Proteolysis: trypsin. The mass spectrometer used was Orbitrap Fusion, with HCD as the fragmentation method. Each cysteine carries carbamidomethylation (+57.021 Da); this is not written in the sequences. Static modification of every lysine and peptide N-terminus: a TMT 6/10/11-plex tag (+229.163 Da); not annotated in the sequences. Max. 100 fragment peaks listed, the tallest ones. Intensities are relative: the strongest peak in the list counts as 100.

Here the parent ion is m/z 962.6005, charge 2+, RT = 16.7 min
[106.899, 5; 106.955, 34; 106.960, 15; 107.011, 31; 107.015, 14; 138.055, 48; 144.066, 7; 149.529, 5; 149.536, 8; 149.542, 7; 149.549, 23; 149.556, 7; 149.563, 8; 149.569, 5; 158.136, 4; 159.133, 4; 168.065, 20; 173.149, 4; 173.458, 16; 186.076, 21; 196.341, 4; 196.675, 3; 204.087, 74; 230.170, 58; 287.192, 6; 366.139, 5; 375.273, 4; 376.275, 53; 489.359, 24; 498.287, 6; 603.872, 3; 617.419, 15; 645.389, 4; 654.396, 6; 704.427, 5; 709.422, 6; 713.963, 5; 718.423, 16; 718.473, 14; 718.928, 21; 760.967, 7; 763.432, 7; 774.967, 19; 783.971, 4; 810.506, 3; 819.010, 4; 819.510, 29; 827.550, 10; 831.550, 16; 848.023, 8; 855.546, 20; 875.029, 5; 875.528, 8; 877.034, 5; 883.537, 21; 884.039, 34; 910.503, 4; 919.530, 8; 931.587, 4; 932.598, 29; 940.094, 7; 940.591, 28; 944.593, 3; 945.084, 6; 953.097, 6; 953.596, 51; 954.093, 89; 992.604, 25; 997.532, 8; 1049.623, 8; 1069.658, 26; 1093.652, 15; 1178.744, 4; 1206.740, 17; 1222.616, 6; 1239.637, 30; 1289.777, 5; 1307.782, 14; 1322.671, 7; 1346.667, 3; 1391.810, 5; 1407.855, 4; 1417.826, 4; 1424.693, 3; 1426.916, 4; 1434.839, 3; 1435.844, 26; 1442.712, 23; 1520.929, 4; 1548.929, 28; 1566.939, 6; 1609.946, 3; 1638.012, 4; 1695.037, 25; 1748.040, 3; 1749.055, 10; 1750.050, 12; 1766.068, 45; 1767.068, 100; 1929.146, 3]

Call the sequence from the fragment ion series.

The neutral mass of the precursor (m/z 962.6005, 2+) is 1923.186 Da.

Start at 19.018 (water plus a proton) and follow the y series from the C-terminus:
y1 376.275: +357.257 = K(+229.16)
y2 489.359: +113.084 = L/I
y3 617.419: +128.060 = Q
y4 718.473: +101.054 = T
y5 831.550: +113.077 = L/I
y6 932.598: +101.048 = T
y7 1069.658: +137.060 = H
y8 1426.916: +357.258 = K(+229.16)
y10 1638.012: +211.096 = a gap, perhaps N + P
Step from the final y ion to the whole peptide (MH+): 286.18 = G with the terminal +229.16

b series, read from the N-terminus, starting from a proton (1.007):
b1 287.192: +286.185 = G with the terminal +229.16
b3 498.287: +211.095 = a gap, perhaps N + P
b4 855.546: +357.259 = K(+229.16)
b5 992.604: +137.058 = H
b6 1093.652: +101.048 = T
b7 1206.740: +113.088 = L/I
b8 1307.782: +101.042 = T
b9 1435.844: +128.062 = Q
b10 1548.929: +113.085 = L/I
Remainder from the last b ion to MH+ minus water: 357.25 = K(+229.16)

Together the steps give G<211.095>KHTLTQLK, with each open stretch written as its mass. L stands for leucine or isoleucine, which have the same mass.

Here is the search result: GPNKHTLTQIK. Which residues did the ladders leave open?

PN weighs 211.096, for the gap of 211.095.
Total: 1923.187 Da calculated, 1923.186 Da from the precursor.

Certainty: almost certain
Labelled peaks: {"376.275": "y1", "489.359": "y2", "617.419": "y3", "718.473": "y4", "831.550": "y5", "932.598": "y6", "1069.658": "y7", "1426.916": "y8", "713.963": "y8^2", "1638.012": "y10", "819.510": "y10^2", "287.192": "b1", "498.287": "b3", "855.546": "b4", "992.604": "b5", "1093.652": "b6", "1206.740": "b7", "603.872": "b7^2", "1307.782": "b8", "654.396": "b8^2", "1435.844": "b9", "718.423": "b9^2", "1548.929": "b10", "774.967": "b10^2", "810.506": "y10-H2O^2", "1289.777": "b8-H2O", "645.389": "b8-H2O^2", "1417.826": "b9-H2O", "709.422": "b9-H2O^2", "827.550": "a4", "1178.744": "a7", "1407.855": "a9", "1520.929": "a10", "953.596": "precursor-H2O^2", "954.093": "precursor-NH3^2", "230.170": "tag ion", "718.928": "b9^2 13C"}